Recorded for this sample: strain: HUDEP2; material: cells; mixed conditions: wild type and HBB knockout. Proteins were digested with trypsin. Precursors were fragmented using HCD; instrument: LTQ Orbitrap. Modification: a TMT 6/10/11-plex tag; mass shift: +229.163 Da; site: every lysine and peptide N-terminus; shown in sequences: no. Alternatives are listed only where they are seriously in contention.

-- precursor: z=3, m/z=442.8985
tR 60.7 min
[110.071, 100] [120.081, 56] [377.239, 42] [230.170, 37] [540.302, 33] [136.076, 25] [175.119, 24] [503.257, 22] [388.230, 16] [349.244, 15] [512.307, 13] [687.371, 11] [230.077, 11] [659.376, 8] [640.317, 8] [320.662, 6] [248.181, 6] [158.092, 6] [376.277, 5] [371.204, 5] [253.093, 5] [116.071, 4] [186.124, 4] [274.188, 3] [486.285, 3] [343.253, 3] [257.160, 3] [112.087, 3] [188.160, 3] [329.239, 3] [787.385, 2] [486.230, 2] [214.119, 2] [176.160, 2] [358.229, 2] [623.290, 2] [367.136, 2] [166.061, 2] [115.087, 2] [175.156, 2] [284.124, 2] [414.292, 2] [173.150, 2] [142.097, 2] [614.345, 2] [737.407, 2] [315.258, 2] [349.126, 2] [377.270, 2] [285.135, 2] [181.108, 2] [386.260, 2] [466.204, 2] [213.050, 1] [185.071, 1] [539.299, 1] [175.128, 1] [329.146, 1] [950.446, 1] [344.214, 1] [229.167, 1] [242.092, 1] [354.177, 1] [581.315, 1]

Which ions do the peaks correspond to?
{"175.119": "y1", "274.188": "y2", "388.230": "y3", "503.257": "y4", "640.317": "y5", "320.662": "y5²⁺", "787.385": "y6", "950.446": "y7", "377.239": "b1", "540.302": "b2", "687.371": "b3", "158.092": "y1-NH3", "257.160": "y2-NH3", "371.204": "y3-NH3", "486.230": "y4-NH3", "623.290": "y5-NH3", "349.244": "a1", "512.307": "a2", "659.376": "a3", "186.124": "int NV-CO", "214.119": "int NV", "230.077": "int DN", "253.093": "int HD", "285.135": "int FH", "329.146": "int DNV", "367.136": "int HDN", "466.204": "int HDNV", "110.071": "immonium H", "112.087": "immonium R-NH3", "120.081": "immonium F", "136.076": "immonium Y", "230.170": "whole tag"}

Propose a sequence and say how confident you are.
FYFHDNVR [almost certain]

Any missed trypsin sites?
No missed cleavages.

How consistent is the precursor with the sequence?
Error +1.3 ppm vs. calculated m/z 442.8979.

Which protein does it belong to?
Ran-binding protein 6 (RANBP6, O60518), residues 721 to 728.